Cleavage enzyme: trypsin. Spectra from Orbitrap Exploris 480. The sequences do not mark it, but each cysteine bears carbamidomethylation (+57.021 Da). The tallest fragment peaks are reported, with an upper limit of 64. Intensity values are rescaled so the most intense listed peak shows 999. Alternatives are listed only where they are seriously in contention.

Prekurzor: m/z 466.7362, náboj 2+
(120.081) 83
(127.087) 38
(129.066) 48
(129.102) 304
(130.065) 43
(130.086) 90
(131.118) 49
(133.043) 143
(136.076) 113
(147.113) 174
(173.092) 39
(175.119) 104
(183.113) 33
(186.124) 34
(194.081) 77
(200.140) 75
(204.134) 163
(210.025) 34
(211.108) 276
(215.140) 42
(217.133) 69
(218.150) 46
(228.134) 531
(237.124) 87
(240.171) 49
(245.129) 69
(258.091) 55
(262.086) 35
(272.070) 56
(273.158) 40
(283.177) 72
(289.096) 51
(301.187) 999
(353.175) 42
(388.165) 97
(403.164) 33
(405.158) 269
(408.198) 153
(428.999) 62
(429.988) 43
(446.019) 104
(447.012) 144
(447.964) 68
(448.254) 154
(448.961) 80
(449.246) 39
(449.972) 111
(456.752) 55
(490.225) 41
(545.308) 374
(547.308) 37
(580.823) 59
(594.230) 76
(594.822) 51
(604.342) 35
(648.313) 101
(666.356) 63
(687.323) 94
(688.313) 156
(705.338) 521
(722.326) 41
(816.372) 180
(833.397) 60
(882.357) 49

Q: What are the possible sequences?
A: VQCPFPGK (almost certain, 99%)

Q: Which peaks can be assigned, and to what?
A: 301.187 -> y3 | 228.134 -> b2 | 705.338 -> y6 | 545.308 -> y5 | 129.102 -> y1-H2O | 211.108 -> b2-NH3 | 405.158 -> internal CPF | 816.372 -> y7-NH3 | 147.113 -> y1 | 204.134 -> y2 | 688.313 -> y6-NH3 | 448.254 -> y4 | 133.043 -> imm. C(cam) | 388.165 -> b3 | 130.086 -> y1-NH3 | 120.081 -> imm. F | 200.140 -> a2 | 283.177 -> y3-H2O | 217.133 -> internal PF-CO | 245.129 -> internal PF | 833.397 -> y7 | 258.091 -> internal CP | 289.096 -> internal QC | 353.175 -> y6++ | 273.158 -> y5++ | 186.124 -> y2-H2O